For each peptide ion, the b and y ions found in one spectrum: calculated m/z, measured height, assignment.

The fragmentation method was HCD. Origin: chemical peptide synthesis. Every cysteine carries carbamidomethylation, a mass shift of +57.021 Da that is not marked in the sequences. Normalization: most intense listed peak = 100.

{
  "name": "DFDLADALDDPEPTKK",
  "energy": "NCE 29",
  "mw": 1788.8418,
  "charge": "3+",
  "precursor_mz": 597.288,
  "peaks": [[147.113, 12, "y1"], [237.158, 1, "y4^2"], [263.103, 40, "b2"], [275.208, 4, "y2"], [350.205, 11, "y6^2"], [378.130, 49, "b3"], [407.719, 3, "y7^2"], [465.232, 3, "y8^2"], [473.308, 27, "y4"], [491.214, 4, "b4"], [521.774, 8, "y9^2"], [557.293, 19, "y10^2"], [562.251, 4, "b5"], [602.351, 3, "y5"], [614.806, 32, "y11^2"], [650.325, 68, "y12^2"], [699.404, 74, "y6"], [706.867, 36, "y13^2"], [748.315, 3, "b7"], [764.380, 100, "y14^2"], [814.430, 19, "y7"], [837.915, 2, "y15^2"], [929.457, 33, "y8"], [1042.542, 17, "y9"], [1113.579, 9, "y10"], [1228.606, 9, "y11"], [1299.643, 6, "y12"]]
}

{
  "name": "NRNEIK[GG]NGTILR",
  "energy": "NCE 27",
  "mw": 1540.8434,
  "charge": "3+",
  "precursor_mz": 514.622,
  "peaks": [[175.119, 20, "y1"], [257.622, 8, "b4^2"], [288.203, 8, "y2"], [385.194, 5, "b3"], [401.287, 15, "y3"], [435.233, 32, "b6^2"], [458.272, 20, "y7^2"], [492.254, 13, "b7^2"], [502.335, 22, "y4"], [514.237, 59, "b4"], [559.356, 66, "y5"], [627.321, 77, "b5"], [673.399, 100, "y6"], [714.408, 18, "y11^2"], [869.459, 9, "b6"], [915.537, 23, "y7"]]
}

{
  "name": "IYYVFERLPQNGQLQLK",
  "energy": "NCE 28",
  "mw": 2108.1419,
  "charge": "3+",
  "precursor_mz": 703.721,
  "peaks": [[147.113, 3, "y1"], [260.197, 4, "y2"], [277.155, 35, "b2"], [388.255, 2, "y3"], [440.218, 15, "b3"], [501.340, 2, "y4"], [513.291, 4, "y9^2"], [539.286, 3, "b4"], [647.883, 5, "y11^2"], [686.420, 3, "y6"], [712.404, 12, "y12^2"], [785.939, 61, "y13^2"], [800.462, 4, "y7"], [835.473, 45, "y14^2"], [917.005, 100, "y15^2"], [971.499, 2, "b7"], [998.536, 18, "y16^2"], [1025.574, 6, "y9"], [1084.583, 2, "b8"]]
}

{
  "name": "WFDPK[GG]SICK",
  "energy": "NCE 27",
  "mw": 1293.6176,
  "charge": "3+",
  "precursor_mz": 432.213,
  "peaks": [[147.113, 13, "y1"], [307.143, 25, "y2"], [334.155, 5, "b2"], [375.202, 3, "y5^2"], [420.228, 10, "y3"], [423.729, 100, "y6^2"], [449.182, 18, "b3"], [481.242, 4, "y7^2"], [507.260, 52, "y4"], [546.235, 7, "b4"], [554.776, 3, "y8^2"], [749.397, 6, "y5"], [846.450, 9, "y6"]]
}

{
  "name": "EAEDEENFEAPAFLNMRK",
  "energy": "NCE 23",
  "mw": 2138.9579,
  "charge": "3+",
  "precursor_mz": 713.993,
  "peaks": [[147.113, 2, "y1"], [201.087, 14, "b2"], [274.652, 1, "y4^2"], [330.130, 6, "b3"], [331.194, 3, "y5^2"], [404.729, 4, "y6^2"], [440.247, 2, "y7^2"], [445.157, 5, "b4"], [488.773, 39, "y8^2"], [524.292, 34, "y9^2"], [574.199, 4, "b5"], [588.813, 36, "y10^2"], [661.381, 1, "y5"], [662.348, 53, "y11^2"], [703.242, 2, "b6"], [719.369, 99, "y12^2"], [783.890, 100, "y13^2"], [808.450, 3, "y6"], [817.285, 2, "b7"], [848.412, 47, "y14^2"], [905.925, 80, "y15^2"], [970.446, 48, "y16^2"], [976.540, 14, "y8"], [1005.965, 7, "y17^2"], [1047.577, 4, "y9"], [1176.619, 3, "y10"]]
}

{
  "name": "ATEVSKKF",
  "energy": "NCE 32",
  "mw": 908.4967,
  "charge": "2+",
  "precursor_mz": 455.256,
  "peaks": [[166.086, 48, "y1"], [173.092, 73, "b2"], [294.181, 63, "y2"], [302.135, 30, "b3"], [419.737, 51, "y7^2"], [422.276, 22, "y3"], [509.308, 52, "y4"], [608.377, 91, "y5"], [737.419, 100, "y6"], [838.467, 25, "y7"]]
}

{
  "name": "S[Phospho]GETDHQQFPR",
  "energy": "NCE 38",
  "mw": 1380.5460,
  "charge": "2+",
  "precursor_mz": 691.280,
  "peaks": [[175.119, 34, "y1"], [272.172, 58, "y2"], [406.712, 47, "y6^2"], [419.240, 43, "y3"], [464.225, 8, "y7^2"], [514.749, 23, "y8^2"], [547.299, 60, "y4"], [607.781, 6, "y10^2"], [675.357, 100, "y5"], [812.416, 68, "y6"], [927.443, 30, "y7"], [1028.491, 45, "y8"]]
}